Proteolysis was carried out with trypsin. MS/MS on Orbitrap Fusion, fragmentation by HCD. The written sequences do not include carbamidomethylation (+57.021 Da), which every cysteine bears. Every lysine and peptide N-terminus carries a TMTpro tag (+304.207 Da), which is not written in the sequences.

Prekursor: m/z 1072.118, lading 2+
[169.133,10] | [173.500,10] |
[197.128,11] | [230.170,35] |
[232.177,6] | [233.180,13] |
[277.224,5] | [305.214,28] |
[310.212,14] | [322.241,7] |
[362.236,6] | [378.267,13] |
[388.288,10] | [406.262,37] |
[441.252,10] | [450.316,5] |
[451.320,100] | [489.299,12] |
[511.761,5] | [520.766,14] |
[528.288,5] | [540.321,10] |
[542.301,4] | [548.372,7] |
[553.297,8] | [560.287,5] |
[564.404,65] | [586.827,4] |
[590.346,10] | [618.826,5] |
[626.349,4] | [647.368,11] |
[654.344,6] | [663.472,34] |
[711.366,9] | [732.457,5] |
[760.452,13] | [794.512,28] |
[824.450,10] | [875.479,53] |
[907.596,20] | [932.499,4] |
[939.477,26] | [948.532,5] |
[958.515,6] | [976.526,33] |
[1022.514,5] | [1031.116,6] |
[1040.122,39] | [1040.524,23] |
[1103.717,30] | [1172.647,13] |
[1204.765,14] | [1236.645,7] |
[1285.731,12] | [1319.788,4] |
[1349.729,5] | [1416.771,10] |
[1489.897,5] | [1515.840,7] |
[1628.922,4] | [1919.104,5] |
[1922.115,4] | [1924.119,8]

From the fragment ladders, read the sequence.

Precursor at m/z 1072.118 and 2+, hence neutral mass 2142.221 Da.

From a start of water plus a proton (19.018), the y ions read from the C-terminal end:
y1 451.320: +432.302 = K(+304.21)
y2 564.404: +113.084 = L/I
y3 663.472: +99.068 = V
y4 794.512: +131.040 = M
y5 907.596: +113.084 = L/I
y7 1103.717: +196.121 = tentatively P + V, order unknown
y8 1204.765: +101.048 = T
y9 1319.788: +115.023 = D
y11 1489.897: +170.109 = tentatively A + V, or G + L/I, order unknown
How far from the last y ion to MH+? 653.33 = tentatively W + Y, after taking off the terminal +304.21, order unknown

The b series goes from the N-terminus, and its starting value is a proton (1.007):
b1 406.262: +405.255 = T with the terminal +304.21
b2 553.297: +147.035 = M(+15.99)
b3 654.344: +101.047 = T
b4 711.366: +57.022 = G
b5 824.450: +113.084 = L/I
b6 939.477: +115.027 = D
b7 1040.524: +101.047 = T
b9 1236.645: +196.121 = tentatively P + V, order unknown
b10 1349.729: +113.084 = L/I

What the steps support is TM[+15.9949]TGLDT[196.121 Da]LMVLK; they leave the rest open. L stands for leucine or isoleucine, which have the same mass.

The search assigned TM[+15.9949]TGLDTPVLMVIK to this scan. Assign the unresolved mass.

PV weighs 196.121, for the gap of 196.121.
The whole peptide comes to 2142.229 Da, against 2142.221 measured.

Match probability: 99%
Fragment ions:
mz,ion
451.320,y1
564.404,y2
875.479,b6-CH4SO
1040.122,prec-CH4SO^2+
406.262,b1
663.472,y3
976.526,b7-CH4SO
1103.717,y7
305.214,cleaved tag
794.512,y4
939.477,b6
1040.524,b7
907.596,y5
310.212,int PVL
1204.765,y8
760.452,b5-CH4SO
378.267,a1
1172.647,b9-CH4SO
489.299,b2-CH4SO
1285.731,b10-CH4SO
197.128,int PV
647.368,b4-CH4SO
1416.771,b11-CH4SO
590.346,b3-CH4SO
441.252,int PVLM
540.321,int PVLMV
824.450,b5
169.133,int PV-CO
711.366,b4
553.297,b2
1236.645,b9
1515.840,b12-CH4SO
654.344,b3
1349.729,b10
1489.897,y11
1022.514,b7-H2O
1319.788,y9
626.349,a3
1628.922,b13-CH4SO